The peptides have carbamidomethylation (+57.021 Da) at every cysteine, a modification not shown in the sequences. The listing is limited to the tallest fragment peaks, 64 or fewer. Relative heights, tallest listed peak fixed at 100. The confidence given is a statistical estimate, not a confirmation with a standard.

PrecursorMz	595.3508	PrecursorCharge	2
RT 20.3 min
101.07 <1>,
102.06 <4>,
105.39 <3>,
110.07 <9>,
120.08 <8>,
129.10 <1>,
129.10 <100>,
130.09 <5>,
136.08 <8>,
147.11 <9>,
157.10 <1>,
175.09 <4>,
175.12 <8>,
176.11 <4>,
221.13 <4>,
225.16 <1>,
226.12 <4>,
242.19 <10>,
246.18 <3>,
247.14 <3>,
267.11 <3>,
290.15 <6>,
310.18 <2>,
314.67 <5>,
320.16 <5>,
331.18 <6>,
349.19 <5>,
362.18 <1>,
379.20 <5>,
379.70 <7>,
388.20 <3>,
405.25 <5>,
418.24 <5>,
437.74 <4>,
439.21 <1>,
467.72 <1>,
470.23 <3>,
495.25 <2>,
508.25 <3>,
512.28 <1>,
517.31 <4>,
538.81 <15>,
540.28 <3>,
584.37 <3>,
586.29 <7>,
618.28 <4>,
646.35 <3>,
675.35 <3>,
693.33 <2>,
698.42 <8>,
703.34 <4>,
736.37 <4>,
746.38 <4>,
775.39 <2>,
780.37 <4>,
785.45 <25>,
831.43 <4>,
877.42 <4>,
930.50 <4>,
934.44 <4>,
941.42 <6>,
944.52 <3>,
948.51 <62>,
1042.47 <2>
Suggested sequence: IKYSGGPQIVK
Chance of being right: 0.99
Modifications: none
Chemical formula: C55H92N14O15
Matched intensity: 60%
Order taken from the database: P7-Q8
Labelled peaks: 101.07: immonium Q, 129.10: y1-H2O, 130.09: y1-NH3, 136.08: immonium Y, 147.11: y1, 225.16: b2-NH3, 242.19: b2, 246.18: y2, 379.20: internal KYS, 405.25: b3, 538.81: y10^2, 584.37: y5, 698.42: y7, 785.45: y8, 831.43: b8, 930.50: y9-H2O, 944.52: b9, 948.51: y9

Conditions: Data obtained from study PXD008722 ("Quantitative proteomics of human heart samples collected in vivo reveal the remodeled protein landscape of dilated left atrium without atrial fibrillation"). Organism of origin: Homo sapiens. The sample: material: right atrium biopsy; clinical group: mitral valve regurgitation; fraction: 6. The protease here was trypsin. Acquisition: HCD on Q Exactive.